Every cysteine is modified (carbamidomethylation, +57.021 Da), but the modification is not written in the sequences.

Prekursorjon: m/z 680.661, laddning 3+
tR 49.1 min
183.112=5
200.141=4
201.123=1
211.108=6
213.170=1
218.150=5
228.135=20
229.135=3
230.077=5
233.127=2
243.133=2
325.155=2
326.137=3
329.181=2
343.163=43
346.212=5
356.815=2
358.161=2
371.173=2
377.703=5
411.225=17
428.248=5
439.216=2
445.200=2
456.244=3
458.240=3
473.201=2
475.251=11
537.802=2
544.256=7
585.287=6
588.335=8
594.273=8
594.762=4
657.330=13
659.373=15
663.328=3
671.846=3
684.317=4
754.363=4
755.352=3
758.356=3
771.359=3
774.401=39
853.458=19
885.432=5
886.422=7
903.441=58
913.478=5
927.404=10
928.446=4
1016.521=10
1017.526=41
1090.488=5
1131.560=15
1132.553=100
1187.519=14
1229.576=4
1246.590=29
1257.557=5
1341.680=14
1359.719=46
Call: SGYHVIPVPYNEFSTSDK, probability 90%
Mods: none
Monoisotopic mass: 2038.9636 Da
Explained intensity: 13%
Bond coverage: 7 of 17
Species: Drosophila melanogaster
Measured neutral mass: 2038.961 Da
Explained peaks:
- 377.70: b7++
- 544.26: b5
- 594.27: y10++
- 657.33: b6
- 684.32: y6
- 853.46: b8
- 927.40: y8
- 1090.49: y9
- 1187.52: y10
Likely also present: LNDLEDALQQAK/2 at m/z 679.35, with y2 218.15, b2 228.14, b3 343.16, y3 346.21, b4 456.24, b5 585.29, b7 771.36

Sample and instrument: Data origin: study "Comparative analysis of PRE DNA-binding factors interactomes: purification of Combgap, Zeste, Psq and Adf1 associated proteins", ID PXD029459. The sample was taken from Drosophila melanogaster. Sample details: strain: S2 cells; material: nuclear extract; extract: immunoprecipitation eluate. Cleaved with trypsin. The measurements were made on Orbitrap Fusion Lumos.